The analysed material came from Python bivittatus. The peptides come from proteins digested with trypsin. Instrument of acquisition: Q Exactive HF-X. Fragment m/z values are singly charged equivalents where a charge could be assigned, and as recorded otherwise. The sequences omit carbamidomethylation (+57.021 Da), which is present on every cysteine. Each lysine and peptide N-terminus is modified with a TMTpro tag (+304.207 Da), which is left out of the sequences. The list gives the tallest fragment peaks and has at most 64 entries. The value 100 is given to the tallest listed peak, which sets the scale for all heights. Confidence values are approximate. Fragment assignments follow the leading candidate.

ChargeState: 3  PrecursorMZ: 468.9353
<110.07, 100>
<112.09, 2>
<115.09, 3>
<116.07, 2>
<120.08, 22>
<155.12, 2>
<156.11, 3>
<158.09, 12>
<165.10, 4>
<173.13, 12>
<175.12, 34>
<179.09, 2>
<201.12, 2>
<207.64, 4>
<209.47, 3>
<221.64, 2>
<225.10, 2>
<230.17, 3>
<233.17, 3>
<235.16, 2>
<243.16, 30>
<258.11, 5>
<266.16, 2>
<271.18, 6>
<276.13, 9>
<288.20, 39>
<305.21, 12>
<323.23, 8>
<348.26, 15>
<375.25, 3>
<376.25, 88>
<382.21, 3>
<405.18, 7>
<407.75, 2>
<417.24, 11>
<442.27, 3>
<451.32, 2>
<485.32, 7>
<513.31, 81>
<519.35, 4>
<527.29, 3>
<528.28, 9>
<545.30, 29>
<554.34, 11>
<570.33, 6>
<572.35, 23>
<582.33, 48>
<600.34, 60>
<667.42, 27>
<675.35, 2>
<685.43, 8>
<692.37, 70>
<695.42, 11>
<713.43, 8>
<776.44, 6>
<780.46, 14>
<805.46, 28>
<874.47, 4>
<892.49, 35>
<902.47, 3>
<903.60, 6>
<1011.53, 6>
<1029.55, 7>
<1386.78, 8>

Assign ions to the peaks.
- 110.07: immonium H
- 112.09: immonium R-NH3
- 120.08: immonium F
- 158.09: y1-NH3
- 173.13: int(SL-CO)
- 175.12: y1
- 201.12: int(SL)
- 225.10: int(HS)
- 258.11: int(QE)
- 271.18: y2-NH3
- 276.13: int(FQ)
- 288.20: y2
- 305.21: tag ion
- 348.26: a1
- 376.25: b1
- 405.18: int(FQE)
- 417.24: y3
- 485.32: a2
- 513.31: b2
- 527.29: y4-H2O
- 528.28: y4-NH3
- 545.30: y4
- 572.35: a3
- 582.33: b3-H2O
- 600.34: b3
- 675.35: y5-NH3
- 685.43: a4
- 692.37: y5
- 695.42: b4-H2O
- 713.43: b4
- 805.46: y6
- 874.47: y7-H2O
- 892.49: y7
- 1011.53: y8-H2O
- 1029.55: y8

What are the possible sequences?
#1 AHSLFQELR: 99%